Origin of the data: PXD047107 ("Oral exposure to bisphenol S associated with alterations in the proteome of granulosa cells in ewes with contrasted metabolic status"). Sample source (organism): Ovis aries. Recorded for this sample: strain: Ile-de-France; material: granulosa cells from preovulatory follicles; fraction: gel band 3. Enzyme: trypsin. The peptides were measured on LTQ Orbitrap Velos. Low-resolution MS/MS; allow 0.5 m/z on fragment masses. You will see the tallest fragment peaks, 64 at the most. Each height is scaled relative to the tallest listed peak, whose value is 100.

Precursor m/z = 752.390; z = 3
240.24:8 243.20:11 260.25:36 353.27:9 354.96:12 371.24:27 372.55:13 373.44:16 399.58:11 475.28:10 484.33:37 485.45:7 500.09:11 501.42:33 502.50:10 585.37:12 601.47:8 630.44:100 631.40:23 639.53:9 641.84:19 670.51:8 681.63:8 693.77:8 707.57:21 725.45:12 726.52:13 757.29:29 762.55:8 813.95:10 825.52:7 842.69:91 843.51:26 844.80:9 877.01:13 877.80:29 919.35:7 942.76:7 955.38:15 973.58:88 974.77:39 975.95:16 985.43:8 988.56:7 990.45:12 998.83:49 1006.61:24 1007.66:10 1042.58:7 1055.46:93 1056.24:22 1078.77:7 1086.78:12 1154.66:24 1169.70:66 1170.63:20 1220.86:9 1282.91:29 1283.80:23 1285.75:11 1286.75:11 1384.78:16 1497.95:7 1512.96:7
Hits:
* KLEEDFDEYIMVIEQIIK	99%
Monoisotopic mass: 2254.1443 Da | Matched intensity: 70% | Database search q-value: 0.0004 | Observed mass: 2254.148 Da | Stretches of unproven order: K1-E3, E4-F6, D7-E8
Ions assigned: y(2) = 260.25; y(3) = 373.44; y(4) = 501.42; y(5) = 630.44; y(6) 2+ = 372.55; y(7) = 842.69; y(8) = 973.58; y(9) = 1086.78; b(3) = 371.24; b(6) = 762.55; b(8) = 1006.61; b(9) = 1169.70; b(9) 2+ = 585.37; b(10) = 1282.91; b(10) 2+ = 641.84; b(11) 2+ = 707.57; b(12) = 1512.96; b(12) 2+ = 757.29; b(16) 2+ = 998.83; b(17) 2+ = 1055.46; y(6)-NH3 = 726.52; y(7)-NH3 = 825.52; b(3)-H2O = 353.27; b(8)-H2O = 988.56; y(4) isotope = 502.50; y(5) isotope = 631.40; y(7) isotope = 843.51; y(8) isotope = 974.77; b(9) isotope = 1170.63; b(10) isotope = 1283.80